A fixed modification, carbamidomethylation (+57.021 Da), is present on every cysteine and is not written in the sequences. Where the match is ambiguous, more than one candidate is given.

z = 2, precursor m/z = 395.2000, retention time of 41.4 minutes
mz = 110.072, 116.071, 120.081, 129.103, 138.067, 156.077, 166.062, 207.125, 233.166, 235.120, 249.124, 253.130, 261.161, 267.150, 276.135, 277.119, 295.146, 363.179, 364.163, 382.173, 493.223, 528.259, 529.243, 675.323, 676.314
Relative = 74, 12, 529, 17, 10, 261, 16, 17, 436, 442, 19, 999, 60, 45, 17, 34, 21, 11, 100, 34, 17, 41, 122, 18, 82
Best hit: LFFQ[Deamidated]PH - 0.90
Modifications: deamidation on Q4; Formula: C40H52N8O9; Calculated mass: 788.3857 Da; Cleavages seen: 5 of 5; Protein match: Ubiquitin-like modifier-activating enzyme 5 (UBA5, Q9GZZ9); Residues whose order the peaks leave open: none
Fragment matches:
156.077,y1
253.130,y2
382.173,y3
529.243,y4
676.314,y5
261.161,b2
138.067,y1-H2O
235.120,y2-H2O
364.163,y3-H2O
233.166,a2
249.124,FQ[Deamidated]-CO internal
267.150,FF-CO internal
277.119,FQ[Deamidated] internal
295.146,FF internal
110.072,imm. H
120.081,imm. F

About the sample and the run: The biological source of the sample is Homo sapiens. Fragmentation by HCD.